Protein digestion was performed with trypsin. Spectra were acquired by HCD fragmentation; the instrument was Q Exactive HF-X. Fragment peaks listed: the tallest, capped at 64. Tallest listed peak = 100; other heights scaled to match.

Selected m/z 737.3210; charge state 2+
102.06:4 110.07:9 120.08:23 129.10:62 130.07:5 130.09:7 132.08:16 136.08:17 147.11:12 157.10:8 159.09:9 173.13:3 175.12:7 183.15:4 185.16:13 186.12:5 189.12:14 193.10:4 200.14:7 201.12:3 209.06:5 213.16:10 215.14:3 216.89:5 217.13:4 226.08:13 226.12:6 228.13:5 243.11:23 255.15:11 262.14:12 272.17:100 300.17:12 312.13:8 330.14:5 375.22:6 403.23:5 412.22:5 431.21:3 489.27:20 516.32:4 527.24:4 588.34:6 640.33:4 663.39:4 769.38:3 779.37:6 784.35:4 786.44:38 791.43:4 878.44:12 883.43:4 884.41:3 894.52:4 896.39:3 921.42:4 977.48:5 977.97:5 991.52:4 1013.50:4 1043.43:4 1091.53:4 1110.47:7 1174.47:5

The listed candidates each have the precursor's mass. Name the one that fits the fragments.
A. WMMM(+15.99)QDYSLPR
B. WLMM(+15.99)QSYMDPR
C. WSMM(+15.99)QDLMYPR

The answer is B, WLMM(+15.99)QSYMDPR.

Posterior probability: 0.95
Explained peaks: {"136.08": "Imm-Y", "159.09": "Imm-W", "175.12": "y1", "255.15": "y2-NH3", "272.17": "y2", "300.17": "b2", "431.21": "b3", "896.39": "y7", "1043.43": "y8", "1110.47": "y9-CH4SO", "1174.47": "y9"}
Likely co-fragmented peptide: LGEHNIDVLEGNEQFINAAK, 3+, precursor 737.70. Ions: y1 147.11, y4 403.23, y5 516.32, b7 779.37, b8 878.44, b9 991.52